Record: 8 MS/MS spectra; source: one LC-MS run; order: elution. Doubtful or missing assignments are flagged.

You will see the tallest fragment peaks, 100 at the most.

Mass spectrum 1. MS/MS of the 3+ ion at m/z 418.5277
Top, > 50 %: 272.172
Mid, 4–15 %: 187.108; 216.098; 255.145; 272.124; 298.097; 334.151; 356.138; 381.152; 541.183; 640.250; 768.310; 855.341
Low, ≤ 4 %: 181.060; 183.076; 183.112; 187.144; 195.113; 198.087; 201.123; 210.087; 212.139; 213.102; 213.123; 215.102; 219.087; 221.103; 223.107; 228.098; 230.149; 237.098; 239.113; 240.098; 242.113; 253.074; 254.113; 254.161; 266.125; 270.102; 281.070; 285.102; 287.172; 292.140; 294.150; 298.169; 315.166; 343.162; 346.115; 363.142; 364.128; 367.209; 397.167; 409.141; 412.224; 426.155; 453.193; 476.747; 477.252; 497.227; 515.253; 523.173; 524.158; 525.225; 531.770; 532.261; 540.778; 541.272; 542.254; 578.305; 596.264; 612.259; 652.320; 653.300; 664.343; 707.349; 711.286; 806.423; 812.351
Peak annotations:
272.172 → y2
515.253 → y4
652.320 → y5
812.351 → y6
215.102 → b2
272.124 → b3
343.162 → b4
254.161 → y2-18
255.145 → y2-17
254.113 → b3-18
187.108 → a2
315.166 → a4
198.087 → internal SGA-18
216.098 → internal SGA
266.125 → internal HQ
270.102 → internal C[Carbamidomethyl]H-28
298.097 → internal C[Carbamidomethyl]H
381.152 → internal HQD
397.167 → internal VC[Carbamidomethyl]H
426.155 → internal C[Carbamidomethyl]HQ
525.225 → internal VC[Carbamidomethyl]HQ
541.183 → internal C[Carbamidomethyl]HQD
Likeliest peptide: [Delta:H(2)C(2)]-TSGAVC[Carbamidomethyl]HQDPR (85%)
Modified residues: an acetaldehyde adduct on the N-terminus and carbamidomethylation on C6
Explained intensity: 63%
Bond coverage: 7 of 10
From protein: Inactive rhomboid protein 2 (RHBDF2, Q6PJF5)
Neutral mass: 1252.561 Da

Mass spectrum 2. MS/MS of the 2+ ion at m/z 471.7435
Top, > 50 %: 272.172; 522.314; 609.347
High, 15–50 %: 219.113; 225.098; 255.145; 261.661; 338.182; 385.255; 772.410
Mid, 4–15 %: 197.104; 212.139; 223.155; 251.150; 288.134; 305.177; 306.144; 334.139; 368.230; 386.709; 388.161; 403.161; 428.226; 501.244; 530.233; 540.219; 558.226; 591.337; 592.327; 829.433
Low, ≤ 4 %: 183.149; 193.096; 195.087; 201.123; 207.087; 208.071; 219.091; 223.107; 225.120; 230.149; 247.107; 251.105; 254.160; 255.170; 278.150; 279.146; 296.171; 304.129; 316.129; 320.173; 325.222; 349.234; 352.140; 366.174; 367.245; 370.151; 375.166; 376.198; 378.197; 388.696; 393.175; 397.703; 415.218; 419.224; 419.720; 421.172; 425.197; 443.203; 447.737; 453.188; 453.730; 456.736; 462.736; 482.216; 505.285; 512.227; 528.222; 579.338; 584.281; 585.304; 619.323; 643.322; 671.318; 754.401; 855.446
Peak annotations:
272.172 → y2
385.255 → y3
522.314 → y4
261.661 → y4(2+)
609.347 → y5
305.177 → y5(2+)
772.410 → y6
386.709 → y6(2+)
829.433 → y7
415.218 → y7(2+)
334.139 → b3
421.172 → b4
558.226 → b5
671.318 → b6
254.160 → y2-18
255.145 → y2-17
367.245 → y3-18
368.230 → y3-17
505.285 → y4-17
591.337 → y5-18
296.171 → y5-18(2+)
754.401 → y6-18
378.197 → y6-17(2+)
316.129 → b3-18
403.161 → b4-18
540.219 → b5-18
306.144 → a3
393.175 → a4
530.233 → a5
643.322 → a6
462.736 → p-18(2+)
197.104 → internal SH-28
207.087 → internal SH-18
223.107 → internal YS-28
223.155 → internal HL-28
225.098 → internal SH
251.105 → internal YS
251.150 → internal HL
320.173 → internal SHL-18
338.182 → internal SHL
370.151 → internal YSH-18
388.161 → internal YSH
501.244 → internal YSHL
Likeliest peptide: [Delta:H(2)C(2)]-SGYSHLPR (90%)
Modified residues: an acetaldehyde adduct on the N-terminus
Explained intensity: 83%
Bond coverage: 6 of 7
From protein: Inactive rhomboid protein 2 (RHBDF2, Q6PJF5)
Neutral mass: 941.472 Da

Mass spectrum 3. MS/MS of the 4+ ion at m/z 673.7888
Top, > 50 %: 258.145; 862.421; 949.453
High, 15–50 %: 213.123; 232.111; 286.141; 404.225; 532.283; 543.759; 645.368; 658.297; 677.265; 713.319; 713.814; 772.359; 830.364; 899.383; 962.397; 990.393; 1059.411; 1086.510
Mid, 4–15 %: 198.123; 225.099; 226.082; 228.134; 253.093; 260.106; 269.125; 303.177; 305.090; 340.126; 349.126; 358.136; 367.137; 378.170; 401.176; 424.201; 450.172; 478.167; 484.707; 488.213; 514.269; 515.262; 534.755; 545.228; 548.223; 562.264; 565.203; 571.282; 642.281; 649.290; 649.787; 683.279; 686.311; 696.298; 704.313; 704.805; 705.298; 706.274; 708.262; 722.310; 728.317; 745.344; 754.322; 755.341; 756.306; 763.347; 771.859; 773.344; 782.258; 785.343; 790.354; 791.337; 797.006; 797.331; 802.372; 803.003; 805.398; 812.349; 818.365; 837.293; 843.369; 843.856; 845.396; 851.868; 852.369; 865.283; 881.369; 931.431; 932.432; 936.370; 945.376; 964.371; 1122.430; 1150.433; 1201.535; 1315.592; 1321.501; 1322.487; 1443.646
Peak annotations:
303.177 → y2
404.225 → y3
532.283 → y4
645.368 → y5
805.398 → y6
862.421 → y7
949.453 → y8
1086.510 → y9
543.759 → y9(2+)
1201.535 → y10
1315.592 → y11
658.297 → y11(2+)
1443.646 → y12
771.859 → y13(2+)
851.868 → y14(2+)
803.003 → y20(3+)
286.141 → b2
571.282 → b4
686.311 → b5
773.344 → b6
830.364 → b7
990.393 → b8
1150.433 → b9
797.331 → b20(3+)
514.269 → y4-18
515.262 → y4-17
845.396 → y7-17
932.432 → y8-17
534.755 → y9-18(2+)
649.290 → y11-18(2+)
649.787 → y11-17(2+)
713.319 → y12-18(2+)
713.814 → y12-17(2+)
763.347 → y13-17(2+)
843.369 → y14-17(2+)
378.170 → b6-18(2+)
812.349 → b7-18
258.145 → a2
745.344 → a6
802.372 → a7
962.397 → a8
1122.430 → a9
225.099 → internal HS
228.134 → internal VQ
232.111 → internal C[Carbamidomethyl]V-28
253.093 → internal DH
260.106 → internal C[Carbamidomethyl]V
305.090 → internal SGC[Carbamidomethyl]
340.126 → internal DHS
358.136 → internal QND
367.137 → internal NDH
401.176 → internal ERD
488.213 → internal ERDS
772.359 → y13(2+)+i
852.369 → y14(2+)+i
Likeliest peptide: [Carbamidomethyl]-DLERDSGC[Carbamidomethyl]C[Carbamidomethyl]VQNDHSGC[Carbamidomethyl]IQTQR (65%) or D[Carbamidomethyl]LERDSGC[Carbamidomethyl]C[Carbamidomethyl]VQNDHSGC[Carbamidomethyl]IQTQR (5%)
Neutral mass: 2691.126 Da

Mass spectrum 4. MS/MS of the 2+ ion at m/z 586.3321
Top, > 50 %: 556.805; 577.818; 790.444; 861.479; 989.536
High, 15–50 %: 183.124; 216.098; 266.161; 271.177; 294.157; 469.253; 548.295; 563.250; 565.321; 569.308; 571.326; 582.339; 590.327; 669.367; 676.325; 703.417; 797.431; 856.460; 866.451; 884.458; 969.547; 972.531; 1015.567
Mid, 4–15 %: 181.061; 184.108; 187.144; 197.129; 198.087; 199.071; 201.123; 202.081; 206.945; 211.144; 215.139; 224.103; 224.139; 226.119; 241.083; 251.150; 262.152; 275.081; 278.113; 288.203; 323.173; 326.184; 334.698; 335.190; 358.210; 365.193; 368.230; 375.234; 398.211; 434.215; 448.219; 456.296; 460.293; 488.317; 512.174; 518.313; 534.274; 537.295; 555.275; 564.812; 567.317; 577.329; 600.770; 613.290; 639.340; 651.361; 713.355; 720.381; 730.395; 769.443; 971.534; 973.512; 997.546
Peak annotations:
288.203 → y2
375.234 → y3
590.327 → y5
703.417 → y6
790.444 → y7
861.479 → y8
989.536 → y9
183.124 → b1
469.253 → b4
582.339 → b5
669.367 → b6
335.190 → b6(2+)
797.431 → b7
884.458 → b8
997.546 → b9
271.177 → y2-17
358.210 → y3-17
971.534 → y9-18
294.157 → b2-17
365.193 → b3-17
565.321 → b5-17
651.361 → b6-18
326.184 → b6-18(2+)
866.451 → b8-18
434.215 → b8-17(2+)
856.460 → a8
969.547 → a9
577.329 → p-18(2+)
577.818 → p-17(2+)
198.087 → internal SQ-18
201.123 → internal SL
216.098 → internal SQ
Likeliest peptide: [Delta:H(2)C(2)]-RQASLSQSIR (90%)
Modified residues: an acetaldehyde adduct on the N-terminus
Explained intensity: 58%
Bond coverage: 9 of 9
From protein: Inactive rhomboid protein 2 (RHBDF2, Q6PJF5)
Neutral mass: 1170.650 Da

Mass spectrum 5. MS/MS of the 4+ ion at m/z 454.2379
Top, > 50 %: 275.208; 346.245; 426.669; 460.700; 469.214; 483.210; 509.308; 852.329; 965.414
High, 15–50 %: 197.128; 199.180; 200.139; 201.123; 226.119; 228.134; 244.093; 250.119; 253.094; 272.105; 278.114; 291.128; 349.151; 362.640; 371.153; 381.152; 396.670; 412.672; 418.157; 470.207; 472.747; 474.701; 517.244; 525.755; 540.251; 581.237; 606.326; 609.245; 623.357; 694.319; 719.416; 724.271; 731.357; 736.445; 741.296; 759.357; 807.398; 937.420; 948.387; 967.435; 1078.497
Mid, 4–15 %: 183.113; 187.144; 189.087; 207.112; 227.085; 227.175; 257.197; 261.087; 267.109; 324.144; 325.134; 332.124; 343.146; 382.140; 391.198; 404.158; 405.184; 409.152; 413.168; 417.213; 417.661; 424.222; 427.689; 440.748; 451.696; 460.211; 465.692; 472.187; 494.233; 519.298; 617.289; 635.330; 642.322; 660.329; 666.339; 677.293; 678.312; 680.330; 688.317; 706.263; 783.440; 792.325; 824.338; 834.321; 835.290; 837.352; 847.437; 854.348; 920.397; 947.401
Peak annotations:
275.208 → y2
346.245 → y3
509.308 → y4
623.357 → y5
272.105 → b2
343.146 → b3
472.187 → b4
609.245 → b5
724.271 → b6
362.640 → b6(2+)
852.329 → b7
426.669 → b7(2+)
965.414 → b8
483.210 → b8(2+)
1078.497 → b9
257.197 → y2-18
606.326 → y5-17
325.134 → b3-18
706.263 → b6-18
834.321 → b7-18
417.661 → b7-18(2+)
418.157 → b7-17(2+)
947.401 → b8-18
948.387 → b8-17
474.701 → b8-17(2+)
824.338 → a7
937.420 → a8
199.180 → internal LL-28
200.139 → internal KA
227.175 → internal LL
228.134 → internal LN
244.093 → internal DQ
250.119 → internal NY-28
253.094 → internal HD
267.109 → internal EH
278.114 → internal NY
349.151 → internal NYA
381.152 → internal HDQ
391.198 → internal LNY
494.233 → internal HDQL
Likeliest peptide: C[Pyro-carbamidomethyl]KAEHDQLLLNYAKK (75%)
Neutral mass: 1812.922 Da

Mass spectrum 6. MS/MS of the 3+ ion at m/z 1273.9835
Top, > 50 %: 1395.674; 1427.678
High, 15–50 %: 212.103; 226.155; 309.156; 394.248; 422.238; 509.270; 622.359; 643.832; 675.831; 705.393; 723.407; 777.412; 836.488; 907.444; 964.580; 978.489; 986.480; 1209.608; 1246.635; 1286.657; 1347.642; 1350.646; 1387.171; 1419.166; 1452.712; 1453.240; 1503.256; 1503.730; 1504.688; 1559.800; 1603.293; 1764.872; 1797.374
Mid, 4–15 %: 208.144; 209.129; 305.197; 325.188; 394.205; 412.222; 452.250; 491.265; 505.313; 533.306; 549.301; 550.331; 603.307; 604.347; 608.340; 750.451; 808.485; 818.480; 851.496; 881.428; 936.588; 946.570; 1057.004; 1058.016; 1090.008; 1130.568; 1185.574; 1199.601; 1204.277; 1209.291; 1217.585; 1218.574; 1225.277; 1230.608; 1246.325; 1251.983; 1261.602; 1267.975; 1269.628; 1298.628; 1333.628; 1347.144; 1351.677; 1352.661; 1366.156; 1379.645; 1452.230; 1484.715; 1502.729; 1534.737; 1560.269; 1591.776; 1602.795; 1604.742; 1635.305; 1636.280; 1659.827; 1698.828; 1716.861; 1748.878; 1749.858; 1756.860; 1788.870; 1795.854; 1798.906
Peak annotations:
777.412 → y6
1350.646 → y11
675.831 → y11(2+)
1217.585 → y21(2+)
1427.678 → y25(2+)
1534.737 → y27(2+)
1230.608 → y33(3+)
226.155 → b2
550.331 → b5
750.451 → b7
851.496 → b8
964.580 → b9
1351.677 → b25(2+)
986.480 → y8-17
1286.657 → y11-64
1333.628 → y11-17
643.832 → y11-64(2+)
1185.574 → y21-64(2+)
1395.674 → y25-64(2+)
1419.166 → y25-17(2+)
208.144 → b2-18
209.129 → b2-17
305.197 → b3-18
533.306 → b5-17
946.570 → b9-18
1269.628 → b24-17(2+)
936.588 → a9
1251.983 → p-64(3+)
309.156 → internal PPN
325.188 → internal PNL
422.238 → internal PPNL
452.250 → internal PPEK
509.270 → internal PPNLS
549.301 → internal PPPEK
622.359 → internal PPNLSI
Likeliest peptide: KPPNLSITIPPPEKETQAPGEQDSM[Oxidation]LPEGFQNRR selected as M+2 (85%)
Modified residues: oxidation on M25
Elemental formula: C165H265N47O55S
Explained intensity: 43%
Bond coverage: 10 of 33
From protein: Inactive rhomboid protein 2 (RHBDF2, Q6PJF5)
Neutral mass: 3818.929 Da (M+2 peak)

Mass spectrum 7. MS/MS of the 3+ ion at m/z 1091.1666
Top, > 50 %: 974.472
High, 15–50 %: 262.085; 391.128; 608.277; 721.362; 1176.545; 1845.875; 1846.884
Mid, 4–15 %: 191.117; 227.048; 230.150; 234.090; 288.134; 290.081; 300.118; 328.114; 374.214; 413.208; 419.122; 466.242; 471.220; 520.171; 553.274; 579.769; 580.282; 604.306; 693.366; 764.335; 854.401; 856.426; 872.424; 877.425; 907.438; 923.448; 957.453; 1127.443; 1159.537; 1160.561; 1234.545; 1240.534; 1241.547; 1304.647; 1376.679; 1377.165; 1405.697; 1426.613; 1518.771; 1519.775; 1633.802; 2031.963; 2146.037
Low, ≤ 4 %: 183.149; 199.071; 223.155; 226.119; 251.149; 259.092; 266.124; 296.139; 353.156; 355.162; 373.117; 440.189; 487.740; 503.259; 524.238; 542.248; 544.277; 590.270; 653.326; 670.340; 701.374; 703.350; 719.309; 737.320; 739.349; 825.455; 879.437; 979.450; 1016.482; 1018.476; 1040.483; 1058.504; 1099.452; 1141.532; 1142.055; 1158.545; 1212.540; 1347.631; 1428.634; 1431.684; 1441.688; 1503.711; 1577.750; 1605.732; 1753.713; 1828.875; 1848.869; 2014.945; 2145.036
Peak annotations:
374.214 → y3
503.259 → y4
604.306 → y5
764.335 → y6
877.425 → y7
974.472 → y8
487.740 → y8(2+)
1176.545 → y9
1304.647 → y10
1405.697 → y11
703.350 → y11(2+)
1518.771 → y12
1633.802 → y13
1845.875 → y15
923.448 → y15(2+)
2031.963 → y16
1016.482 → y16(2+)
2145.036 → y17
1376.679 → y24(2+)
262.085 → b2
391.128 → b3
520.171 → b4
1127.443 → b11
1240.534 → b12
1426.613 → b13
1753.713 → b16
957.453 → y8-17
1158.545 → y9-18
1159.537 → y9-17
579.769 → y9-18(2+)
1828.875 → y15-17
2014.945 → y16-17
373.117 → b3-18
234.090 → a2
1099.452 → a11
1212.540 → a12
223.155 → internal HI-28
230.150 → internal TK
251.149 → internal HI
259.092 → internal EE
266.124 → internal GAH
290.081 → internal C[Carbamidomethyl]E
328.114 → internal PDD
353.156 → internal SGAH
419.122 → internal C[Carbamidomethyl]EE
471.220 → internal PASSGA
542.248 → internal PDDIT
670.340 → internal PDDITK
1241.547 → b12+i
1519.775 → y12+i
1846.884 → y15+i
2146.037 → y17+i
Likeliest peptide: TC[Carbamidomethyl]EEPASSGAHIWPDDITKW[Oxidation]PIC[Carbamidomethyl]TEQAR (75%)
Neutral mass: 3270.478 Da

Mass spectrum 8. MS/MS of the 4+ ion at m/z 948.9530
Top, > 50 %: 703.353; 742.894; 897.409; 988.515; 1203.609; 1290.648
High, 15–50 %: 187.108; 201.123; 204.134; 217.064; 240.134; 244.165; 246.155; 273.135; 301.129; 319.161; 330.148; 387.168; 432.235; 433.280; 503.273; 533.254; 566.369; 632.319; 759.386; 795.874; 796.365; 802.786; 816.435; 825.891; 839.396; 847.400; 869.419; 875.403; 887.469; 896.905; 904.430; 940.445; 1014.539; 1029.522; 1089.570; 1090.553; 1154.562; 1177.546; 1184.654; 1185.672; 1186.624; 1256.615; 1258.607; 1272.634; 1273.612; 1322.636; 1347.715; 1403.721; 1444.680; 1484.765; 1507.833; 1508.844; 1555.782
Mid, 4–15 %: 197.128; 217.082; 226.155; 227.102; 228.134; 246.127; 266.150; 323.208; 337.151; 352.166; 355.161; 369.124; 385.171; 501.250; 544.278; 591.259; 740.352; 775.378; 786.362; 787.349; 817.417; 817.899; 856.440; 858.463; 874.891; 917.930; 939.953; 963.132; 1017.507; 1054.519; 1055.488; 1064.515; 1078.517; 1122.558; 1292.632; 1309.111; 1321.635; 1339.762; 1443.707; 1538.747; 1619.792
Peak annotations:
204.134 → y2
319.161 → y3
533.254 → y5
775.378 → y7
904.430 → y8
1017.507 → y9
1177.546 → y10
856.440 → b7
795.874 → b15(2+)
1122.558 → b22(2+)
1258.607 → b25(2+)
839.396 → b25(3+)
1444.680 → b28(2+)
187.108 → y2-17
1054.519 → b9-18
1055.488 → b9-17
1078.517 → b21-17(2+)
Likeliest peptide: KRVDVEESEASSSVSISHSASATGNVC[Carbamidomethyl]IEEIDVDGK selected as M+1 (80%) or KRVDVEESEASSSVSISHSASATGN[Deamidated]VC[Carbamidomethyl]IEEIDVDGK (10%)
From protein: Lamin-B1 (LMNB1, P20700)
Neutral mass: 3791.783 Da (M+1 peak)

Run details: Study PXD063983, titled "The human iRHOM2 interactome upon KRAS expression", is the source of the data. The origin of the sample is Homo sapiens. The study asks which proteins bind the ADAM17 cofactor iRhom2 when oncogenic KRAS signalling is active. HA-tagged iRhom2, or empty vector as a bait control, was pulled down with anti-HA beads from HEK293T cells co-expressing GFP or KRAS G12V, in three independent experiments. Sample conditions: material: cells (anti-HA immunoprecipitate); genotype: HA-iRhom2 wild type; treatment: KRAS G12V expression; medium: DMEM high glucose with 10% FBS; extract: anti-HA pull-down, on-bead tryptic digest. Proteins were subjected to digestion with trypsin. The mass spectrometer used was Q Exactive, with HCD as the fragmentation method.